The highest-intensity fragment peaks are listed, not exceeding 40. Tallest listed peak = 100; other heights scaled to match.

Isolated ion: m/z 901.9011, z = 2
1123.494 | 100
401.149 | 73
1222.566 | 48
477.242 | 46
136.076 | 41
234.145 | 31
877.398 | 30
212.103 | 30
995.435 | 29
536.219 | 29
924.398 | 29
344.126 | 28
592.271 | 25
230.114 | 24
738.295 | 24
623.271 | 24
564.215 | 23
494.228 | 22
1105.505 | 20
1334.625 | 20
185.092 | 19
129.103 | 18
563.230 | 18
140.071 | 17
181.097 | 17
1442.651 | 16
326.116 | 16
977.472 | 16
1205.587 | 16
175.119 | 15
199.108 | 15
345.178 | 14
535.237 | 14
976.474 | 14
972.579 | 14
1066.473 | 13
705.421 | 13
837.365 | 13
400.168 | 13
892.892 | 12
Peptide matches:
1. QTMGYVGAASVDEMESK: high, 99%
Modifications: none; Elemental formula: C74H119N19O29S2; Matched intensity: 64%; Bond coverage: 12 of 16; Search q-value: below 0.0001; Neutral mass: 1801.788 Da
Assigned peaks:
129.103 y_1-H2O
136.076 immonium Y
212.103 b_2-H2O
230.114 b_2
234.145 y_2
344.126 b_3-NH3
345.178 y_3-H2O
400.168 b_4-H2O
401.149 b_4-NH3
494.228 y_4
563.230 b_5-H2O
564.215 b_5-NH3
623.271 y_5
738.295 y_6
837.365 y_7
892.892 p-H2O^2
924.398 y_8
995.435 y_9
1066.473 y_10
1123.494 y_11
1222.566 y_12
1442.651 y_14

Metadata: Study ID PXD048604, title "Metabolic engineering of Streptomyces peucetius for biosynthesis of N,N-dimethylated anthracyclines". This one is from Streptomyces peucetius subsp. caesius. Protease for the digest: trypsin. Tandem mass spectra were obtained on Q Exactive HF by means of HCD fragmentation.